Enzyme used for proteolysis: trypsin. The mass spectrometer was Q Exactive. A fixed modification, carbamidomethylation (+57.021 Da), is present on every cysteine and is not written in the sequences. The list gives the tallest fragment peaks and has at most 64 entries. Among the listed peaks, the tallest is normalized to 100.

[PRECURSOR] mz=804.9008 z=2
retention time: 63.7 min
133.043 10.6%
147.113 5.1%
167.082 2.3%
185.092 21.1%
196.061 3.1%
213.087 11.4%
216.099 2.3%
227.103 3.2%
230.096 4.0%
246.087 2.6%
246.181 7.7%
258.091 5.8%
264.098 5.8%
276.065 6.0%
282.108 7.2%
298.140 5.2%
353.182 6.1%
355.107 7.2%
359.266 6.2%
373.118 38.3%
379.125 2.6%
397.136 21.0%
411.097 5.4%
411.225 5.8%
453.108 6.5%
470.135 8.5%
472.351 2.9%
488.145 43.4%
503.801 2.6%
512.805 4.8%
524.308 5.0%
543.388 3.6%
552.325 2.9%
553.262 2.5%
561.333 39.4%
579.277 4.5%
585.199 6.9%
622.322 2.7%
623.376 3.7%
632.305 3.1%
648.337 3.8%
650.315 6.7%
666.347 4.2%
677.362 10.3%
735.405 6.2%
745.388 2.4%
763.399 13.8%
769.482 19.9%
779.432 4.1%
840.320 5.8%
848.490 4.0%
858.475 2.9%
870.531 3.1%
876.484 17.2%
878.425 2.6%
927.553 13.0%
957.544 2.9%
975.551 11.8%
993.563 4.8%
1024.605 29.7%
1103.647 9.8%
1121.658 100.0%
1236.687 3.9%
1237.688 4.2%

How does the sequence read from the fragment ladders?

The neutral mass of the precursor (m/z 804.9008, 2+) is 1607.787 Da.

y series, reading in from the C-terminus, initial value water plus a proton (19.018):
y1 147.113: +128.095 = K
y2 246.181: +99.068 = V
y3 359.266: +113.085 = L/I
y4 472.351: +113.085 = L/I
y5 543.388: +71.037 = A
y7 769.482: +226.094 = a gap, perhaps E + P
y8 870.531: +101.049 = T
y9 927.553: +57.022 = G
y10 1024.605: +97.052 = P
y11 1121.658: +97.053 = P
y12 1236.687: +115.029 = D
From the last y ion to the whole peptide (MH+): 372.11 = a gap of unknown composition

From the N-terminus, the b series, with one proton (1.007) as its origin:
b2 213.087: +212.080 = a gap, perhaps D + P
b3 373.118: +160.031 = C(+57.02)
b4 488.145: +115.027 = D
b5 585.199: +97.054 = P
b(n) 840.320: +255.121 = a gap of unknown composition

Putting the steps together: [212.080 Da]CDPPGT[226.094 Da]ALLVK. This is not a full sequence. Leu and Ile weigh the same, so both are written L.

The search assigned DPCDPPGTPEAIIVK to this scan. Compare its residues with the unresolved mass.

DP weighs 212.080, for the gap of 212.080.
PE weighs 226.095, for the gap of 226.094.
Calculated mass 1607.787 Da; observed 1607.787 Da.

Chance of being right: 99%
Annotated peaks: 133.043 -> imm(C(cam)), 147.113 -> y1, 185.092 -> a2, 213.087 -> b2, 227.103 -> int. PE, 230.096 -> int. PC-CO, 246.181 -> y2, 258.091 -> int. PC, 276.065 -> int. CD, 298.140 -> int. PEA, 353.182 -> int. PPGT, 355.107 -> b3-H2O, 359.266 -> y3, 373.118 -> b3, 411.225 -> int. PEAI, 470.135 -> b4-H2O, 472.351 -> y4, 488.145 -> b4, 503.801 -> y10-H2O 2+, 512.805 -> y10 2+, 524.308 -> int. PEAII, 543.388 -> y5, 552.325 -> y11-H2O 2+, 553.262 -> int. PGTPEA, 561.333 -> y11 2+, 579.277 -> int. PPGTPE, 585.199 -> b5, 623.376 -> int. PEAIIV, 769.482 -> y7, 840.320 -> b8, 870.531 -> y8, 927.553 -> y9, 1024.605 -> y10, 1103.647 -> y11-H2O, 1121.658 -> y11, 1236.687 -> y12, 1237.688 -> y12 13C